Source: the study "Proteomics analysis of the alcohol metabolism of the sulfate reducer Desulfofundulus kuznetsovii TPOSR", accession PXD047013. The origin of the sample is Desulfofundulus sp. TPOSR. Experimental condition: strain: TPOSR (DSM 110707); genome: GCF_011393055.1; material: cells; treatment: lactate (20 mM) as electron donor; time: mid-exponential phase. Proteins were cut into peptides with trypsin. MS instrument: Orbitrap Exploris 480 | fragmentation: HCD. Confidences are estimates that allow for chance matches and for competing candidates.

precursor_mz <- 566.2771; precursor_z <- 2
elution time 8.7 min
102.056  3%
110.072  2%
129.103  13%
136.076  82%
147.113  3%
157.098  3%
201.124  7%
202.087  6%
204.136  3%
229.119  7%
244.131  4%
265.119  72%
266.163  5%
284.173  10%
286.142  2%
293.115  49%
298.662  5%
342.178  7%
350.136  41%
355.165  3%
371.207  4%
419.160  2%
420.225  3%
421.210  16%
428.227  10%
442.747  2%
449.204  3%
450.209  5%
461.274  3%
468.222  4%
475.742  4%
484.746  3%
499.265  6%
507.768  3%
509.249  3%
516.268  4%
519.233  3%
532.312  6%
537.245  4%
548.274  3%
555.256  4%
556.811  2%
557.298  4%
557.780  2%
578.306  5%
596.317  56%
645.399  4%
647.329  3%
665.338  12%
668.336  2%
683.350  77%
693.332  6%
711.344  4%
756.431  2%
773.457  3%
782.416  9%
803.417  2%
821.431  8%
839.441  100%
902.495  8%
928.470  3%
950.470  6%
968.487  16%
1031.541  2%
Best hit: YEGVSPAGSHK
Match confidence: firm, 99%
Modifications: none; Molecular formula: C49H74N14O17; Calculated monoisotopic mass: 1130.5356 Da; Precursor mass error: +3.5 ppm; Explained intensity: 85%; Measured neutral mass: 1130.540 Da; Order not fixed by the main ion series: none
Fragment ions:
102.056 → immonium E
110.072 → immonium H
129.103 → y1-H2O
136.076 → immonium Y
147.113 → y1
157.098 → int(GV)
244.131 → int(GVS)
265.119 → a2
266.163 → y2-H2O
284.173 → y2
286.142 → int(EGV)
293.115 → b2
298.662 → y6++
342.178 → y7++
350.136 → b3
371.207 → y3
420.225 → y9++
421.210 → a4
428.227 → y4
449.204 → b4
450.209 → int(PAGSH)
475.742 → y10-H2O++
484.746 → y10++
499.265 → y5
578.306 → y6-H2O
596.317 → y6
665.338 → y7-H2O
683.350 → y7
782.416 → y8
821.431 → y9-H2O
839.441 → y9
950.470 → y10-H2O
968.487 → y10